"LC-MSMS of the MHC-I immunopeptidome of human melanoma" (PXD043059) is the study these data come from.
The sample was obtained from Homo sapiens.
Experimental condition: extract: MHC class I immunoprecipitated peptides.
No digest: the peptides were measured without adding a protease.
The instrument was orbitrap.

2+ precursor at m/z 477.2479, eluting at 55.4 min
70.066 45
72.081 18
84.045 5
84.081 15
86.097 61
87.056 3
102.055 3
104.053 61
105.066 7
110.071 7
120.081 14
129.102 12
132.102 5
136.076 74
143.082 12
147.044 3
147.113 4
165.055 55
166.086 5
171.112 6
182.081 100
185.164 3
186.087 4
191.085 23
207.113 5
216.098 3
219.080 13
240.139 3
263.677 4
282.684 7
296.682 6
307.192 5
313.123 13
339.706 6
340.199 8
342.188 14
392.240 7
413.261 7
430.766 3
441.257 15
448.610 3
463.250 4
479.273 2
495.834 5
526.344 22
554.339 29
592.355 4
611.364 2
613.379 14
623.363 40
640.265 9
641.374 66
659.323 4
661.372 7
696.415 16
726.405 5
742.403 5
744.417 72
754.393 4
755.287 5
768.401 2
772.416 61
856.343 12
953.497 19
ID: GQRVISMY
Confidence: 99%
Also possible: nothing close
Elemental formula: C41H68N12O12S
Calculated monoisotopic mass: 952.4800 Da
Precursor mass error: +1.3 ppm
Explained intensity: 67%
Source protein: Stalled ribosome sensor GCN1 (GCN1, Q92616)
Neutral mass: 952.481 Da
Residues the ladder does not order: G1-Q2
Peaks accounted for:
ion	m/z
immonium V	72.081
immonium Q-NH3	84.045
immonium L/I	86.097
immonium M	104.053
immonium Y	136.076
y1	182.081
b2	186.087
SM-CO internal	191.085
SM internal	219.080
y2	313.123
b3	342.188
a4	413.261
b4	441.257
a5	526.344
b5	554.339
a6	613.379
b6-H2O	623.363
b6	641.374
a7	744.417
b7-H2O	754.393
y6	768.401
b7	772.416